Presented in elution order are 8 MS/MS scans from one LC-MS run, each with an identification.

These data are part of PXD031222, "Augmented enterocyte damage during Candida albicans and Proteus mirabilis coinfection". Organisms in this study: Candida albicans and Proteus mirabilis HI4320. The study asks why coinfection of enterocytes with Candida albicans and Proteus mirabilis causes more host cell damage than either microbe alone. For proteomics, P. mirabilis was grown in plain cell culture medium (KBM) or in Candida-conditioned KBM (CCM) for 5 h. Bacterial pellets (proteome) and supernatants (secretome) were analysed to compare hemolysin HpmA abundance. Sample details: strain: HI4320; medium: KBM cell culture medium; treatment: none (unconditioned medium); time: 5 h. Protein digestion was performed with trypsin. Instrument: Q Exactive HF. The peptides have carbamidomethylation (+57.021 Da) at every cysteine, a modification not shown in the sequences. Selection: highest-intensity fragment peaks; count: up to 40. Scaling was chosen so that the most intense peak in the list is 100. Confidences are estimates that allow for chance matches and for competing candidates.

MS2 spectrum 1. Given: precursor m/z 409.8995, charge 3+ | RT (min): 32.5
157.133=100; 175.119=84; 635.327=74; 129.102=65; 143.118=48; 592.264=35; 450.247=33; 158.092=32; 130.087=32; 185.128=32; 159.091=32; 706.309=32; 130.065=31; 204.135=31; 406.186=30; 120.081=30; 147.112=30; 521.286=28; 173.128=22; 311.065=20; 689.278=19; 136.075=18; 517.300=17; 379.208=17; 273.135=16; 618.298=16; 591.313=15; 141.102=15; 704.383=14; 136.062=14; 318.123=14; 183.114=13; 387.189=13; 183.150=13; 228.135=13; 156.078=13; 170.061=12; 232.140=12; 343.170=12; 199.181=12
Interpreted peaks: y1 +K 147.112; y2 +G 204.135; b2 +LA 185.128; y1-H2O 129.102; y1-NH3 130.087; a2 157.133; immonium Y 136.075
Likeliest peptide: LAAIQHNYIGK 90%
Likely interfering peptide: ALNAAGFR/2 at m/z 410.23, with y1 175.119; y3 379.208; y4 450.247; y5 521.286; y6 635.327

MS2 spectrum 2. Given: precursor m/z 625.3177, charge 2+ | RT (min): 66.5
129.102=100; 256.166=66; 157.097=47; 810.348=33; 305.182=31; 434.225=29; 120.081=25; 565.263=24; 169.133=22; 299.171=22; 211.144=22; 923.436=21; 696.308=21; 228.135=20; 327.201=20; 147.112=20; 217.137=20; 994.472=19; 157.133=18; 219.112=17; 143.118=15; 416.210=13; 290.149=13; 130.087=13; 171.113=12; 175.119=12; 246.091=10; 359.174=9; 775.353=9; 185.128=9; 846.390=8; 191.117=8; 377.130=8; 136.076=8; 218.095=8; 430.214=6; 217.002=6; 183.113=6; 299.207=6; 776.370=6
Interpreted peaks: y1 +K 147.112; y3 +GT 305.182; y4 +E 434.225; y5 +M 565.263; y6 +M 696.308; y7 +N 810.348; y8 +I 923.436; y9 +A 994.472; b2 +GV 157.097; b3 +V 256.166; b4 +A 327.201; y1-NH3 130.087; y4-H2O 416.210; a2 129.102; a4 299.207; internal VA-CO 143.118; internal AI-CO 157.133; internal VA 171.113; internal AI 185.128; internal NM-CO 218.095; internal IN 228.135; internal NM 246.091; internal AIN 299.171; internal INM 359.174; internal NMM 377.130; internal AINM 430.214
Likeliest peptide: GVVAINMMEGTK 99%

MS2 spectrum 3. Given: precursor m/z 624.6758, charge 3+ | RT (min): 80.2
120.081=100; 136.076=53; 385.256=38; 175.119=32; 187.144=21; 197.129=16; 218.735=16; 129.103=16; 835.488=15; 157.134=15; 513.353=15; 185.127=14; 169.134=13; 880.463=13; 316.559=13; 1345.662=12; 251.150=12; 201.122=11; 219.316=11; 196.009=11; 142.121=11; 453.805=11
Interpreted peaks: y1 +R 175.119; y3 +PI 385.256; y4 +K 513.353; y7 +GQH 835.488; b2-H2O 197.129; a2 187.144; internal AL-CO 157.134; internal AL 185.127; internal LS 201.122; immonium F 120.081
Likeliest peptide: LTQALSEFFGQHKPIR 90%

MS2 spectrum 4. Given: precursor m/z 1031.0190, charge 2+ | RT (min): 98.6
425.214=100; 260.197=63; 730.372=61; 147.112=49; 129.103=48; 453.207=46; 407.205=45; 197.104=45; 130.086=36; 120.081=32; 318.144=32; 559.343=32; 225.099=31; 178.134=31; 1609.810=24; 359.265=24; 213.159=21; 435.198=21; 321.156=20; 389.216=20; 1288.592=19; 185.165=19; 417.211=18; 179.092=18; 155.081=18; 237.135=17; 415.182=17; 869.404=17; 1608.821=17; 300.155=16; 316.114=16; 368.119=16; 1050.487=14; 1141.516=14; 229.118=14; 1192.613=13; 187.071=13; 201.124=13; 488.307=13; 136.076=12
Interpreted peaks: y1 +K 147.112; y2 +L 260.197; y3 +V 359.265; y4 +E 488.307; y5 +A 559.343; y11 1192.613; y15 1608.821; b2 +ID 229.118; b4 +SH 453.207; b8 869.404; b11 +NTG 1141.516; b12 +F 1288.592; y1-H2O 129.103; y1-NH3 130.086; b4-H2O 435.198; a2 201.124; a4 425.214; internal AEV 300.155; internal DAE 316.114; internal PGY 318.144; internal VDAE 415.182; internal PGYV 417.211; immonium F 120.081; immonium Y 136.076
Likeliest peptide: IDSHPGYVNTGFVDAEVLK 99%

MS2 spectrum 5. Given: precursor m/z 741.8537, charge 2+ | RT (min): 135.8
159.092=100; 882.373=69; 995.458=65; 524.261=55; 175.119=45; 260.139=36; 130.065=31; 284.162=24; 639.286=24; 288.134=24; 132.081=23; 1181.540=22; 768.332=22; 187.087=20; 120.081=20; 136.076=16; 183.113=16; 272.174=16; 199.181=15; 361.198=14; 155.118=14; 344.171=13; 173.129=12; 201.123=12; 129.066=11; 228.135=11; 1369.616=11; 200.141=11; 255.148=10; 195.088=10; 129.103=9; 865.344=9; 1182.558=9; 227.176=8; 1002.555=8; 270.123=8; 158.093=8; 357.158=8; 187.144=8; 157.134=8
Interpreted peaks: y1 +R 175.119; y2 +W 361.198; y3 +Y 524.261; y4 +D 639.286; y5 +E 768.332; y6 +N 882.373; y7 +L 995.458; y8 +W 1181.540; y10 +ST 1369.616; b2 +LS 201.123; y1-NH3 158.093; y2-NH3 344.171; y6-NH3 865.344; b2-H2O 183.113; b3-H2O 284.162; a2 173.129; internal LN-CO 200.141; internal LN 228.135; internal TW-CO 260.139; internal TW-H2O 270.123; internal TW 288.134; immonium Y 136.076; immonium W 159.092
Likeliest peptide: LSTWLNEDYWR 99%

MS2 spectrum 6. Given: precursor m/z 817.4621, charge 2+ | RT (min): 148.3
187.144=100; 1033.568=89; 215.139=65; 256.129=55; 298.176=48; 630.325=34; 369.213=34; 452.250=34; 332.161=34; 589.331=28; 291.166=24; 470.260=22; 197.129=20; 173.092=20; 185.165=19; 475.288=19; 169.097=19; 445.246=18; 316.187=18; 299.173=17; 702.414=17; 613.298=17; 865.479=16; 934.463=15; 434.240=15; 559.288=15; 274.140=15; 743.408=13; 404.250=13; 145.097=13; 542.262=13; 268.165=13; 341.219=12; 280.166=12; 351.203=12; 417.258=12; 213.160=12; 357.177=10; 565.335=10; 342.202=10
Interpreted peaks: y3 +SGK 291.166; y4 +L 404.250; y5 +A 475.288; y6 +N 589.331; y7 +L 702.414; y8 +Y 865.479; y10 +PA 1033.568; b2 +TL 215.139; b3 +T 316.187; y3-NH3 274.140; b2-H2O 197.129; b3-H2O 298.176; b4-H2O 369.213; b5-H2O 470.260; a2 187.144; internal TA-CO 145.097; internal PA 169.097; internal TA 173.092; internal LNA 299.173; internal PAY 332.161; internal LPAY 445.246; internal PAYLN 559.288; internal PAYLNA 630.325
Likeliest peptide: TLTATLPAYLNALSGK 99%

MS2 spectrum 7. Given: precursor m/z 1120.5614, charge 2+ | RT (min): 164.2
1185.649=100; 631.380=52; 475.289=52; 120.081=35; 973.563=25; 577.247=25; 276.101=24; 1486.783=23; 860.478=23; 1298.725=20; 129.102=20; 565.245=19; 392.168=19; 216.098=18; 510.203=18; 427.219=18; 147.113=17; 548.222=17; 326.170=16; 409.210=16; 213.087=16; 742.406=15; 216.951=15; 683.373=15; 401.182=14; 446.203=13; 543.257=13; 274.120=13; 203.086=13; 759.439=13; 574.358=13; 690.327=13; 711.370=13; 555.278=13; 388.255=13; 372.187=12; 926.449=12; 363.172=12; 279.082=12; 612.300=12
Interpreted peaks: y1 +K 147.113; y4 +GAI 388.255; y5 +S 475.289; y6 +V 574.358; y7 +G 631.380; y8 +Q 759.439; y9 +T 860.478; y10 +L 973.563; y12 +PD 1185.649; y13 +I 1298.725; y15 +GM 1486.783; b4 363.172; b5 +M(ox) 510.203; y1-H2O 129.102; y8-NH3 742.406; b3-H2O 274.120; b5-CH4SO 446.203; b6-CH4SO 577.247; b7-CH4SO 690.327; internal PD 213.087; internal SGA 216.098; internal GAM(ox) 276.101; internal M(ox)M 279.082; internal IPD 326.170; internal QGVS 372.187; internal M(ox)ML 392.168; internal PDLT 427.219; internal PDLTQ 555.278; internal PDLTQG 612.300; immonium F 120.081
Likeliest peptide: FSGAM(ox)MLGMIPDLTQGVSGAIK 85% or FSGAMM(ox)LGMIPDLTQGVSGAIK 15%
Too few site-determining ions to place the modification firmly.

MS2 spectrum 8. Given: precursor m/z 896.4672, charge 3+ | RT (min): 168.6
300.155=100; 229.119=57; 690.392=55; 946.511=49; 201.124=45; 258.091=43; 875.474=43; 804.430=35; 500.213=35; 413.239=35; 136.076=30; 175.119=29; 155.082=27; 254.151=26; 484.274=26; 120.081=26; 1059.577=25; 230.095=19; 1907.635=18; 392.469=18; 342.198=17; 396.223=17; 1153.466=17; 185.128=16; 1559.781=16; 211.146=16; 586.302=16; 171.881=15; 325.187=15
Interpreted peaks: y1 +R 175.119; y6 690.392; y7 +N 804.430; y8 +A 875.474; y9 +A 946.511; b2 +DL 229.119; b3 +A 300.155; b4 +L 413.239; b5 +A 484.274; y11-NH3^2 586.302; a2 201.124; internal PG 155.082; internal LA 185.128; internal PC-CO 230.095; internal PGV 254.151; internal PC 258.091; internal NPL 325.187; internal ANPL 396.223; internal PCLE 500.213; immonium Y 136.076
Likeliest peptide: DLALAYSPGVAAPCLEIAANPLAAYR 90%